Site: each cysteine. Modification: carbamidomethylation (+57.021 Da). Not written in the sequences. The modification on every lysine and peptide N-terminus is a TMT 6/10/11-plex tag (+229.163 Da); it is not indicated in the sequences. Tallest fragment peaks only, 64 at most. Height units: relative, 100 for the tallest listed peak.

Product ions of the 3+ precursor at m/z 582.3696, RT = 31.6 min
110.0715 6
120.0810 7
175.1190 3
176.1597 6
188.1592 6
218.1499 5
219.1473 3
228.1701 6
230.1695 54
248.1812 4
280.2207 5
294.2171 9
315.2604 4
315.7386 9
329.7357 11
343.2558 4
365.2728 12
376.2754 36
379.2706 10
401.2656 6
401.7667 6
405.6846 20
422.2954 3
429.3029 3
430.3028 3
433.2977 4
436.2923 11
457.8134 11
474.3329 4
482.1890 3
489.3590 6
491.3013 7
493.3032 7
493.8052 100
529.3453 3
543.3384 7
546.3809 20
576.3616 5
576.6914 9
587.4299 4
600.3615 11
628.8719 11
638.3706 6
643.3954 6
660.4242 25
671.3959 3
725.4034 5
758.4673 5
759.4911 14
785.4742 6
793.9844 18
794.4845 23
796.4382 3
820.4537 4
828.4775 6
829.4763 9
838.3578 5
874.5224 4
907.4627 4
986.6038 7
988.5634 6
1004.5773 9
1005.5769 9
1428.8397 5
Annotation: 376.2754: y1 +K, 489.3590: y2 +L, 546.3809: y3 +G, 660.4242: y4 +N, 759.4911: y5 +V, 874.5224: y6 +D, 988.5634: y7 +N, 587.4299: b1 +K, 294.2171: b1^2+, 329.7357: b2^2+ +A, 379.2706: b3^2+ +V, 436.2923: b4^2+ +N, 986.6038: b5 +D, 493.8052: b5^2+, 543.3384: b6^2+ +V, 600.3615: b7^2+ +N, 628.8719: b8^2+ +G, 643.3954: y4-NH3, 576.3616: parent-H2O^3+, 576.6914: parent-NH3^3+, 230.1695: tag ion
Proposed peptide: KAVNDVNGLK (near certain)
Formula: C69[13C]12H140N17[15N]3O21
Share of listed intensity explained: 56%
Cleavages seen: 9 of 9
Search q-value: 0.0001
Protein: Probable rRNA-processing protein EBP2 (EBNA1BP2, Q99848)

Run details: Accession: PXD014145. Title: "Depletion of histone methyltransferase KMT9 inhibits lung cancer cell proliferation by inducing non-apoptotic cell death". Species: Homo sapiens. Proteins were subjected to digestion with trypsin. Run on Q Exactive, fragmented with HCD.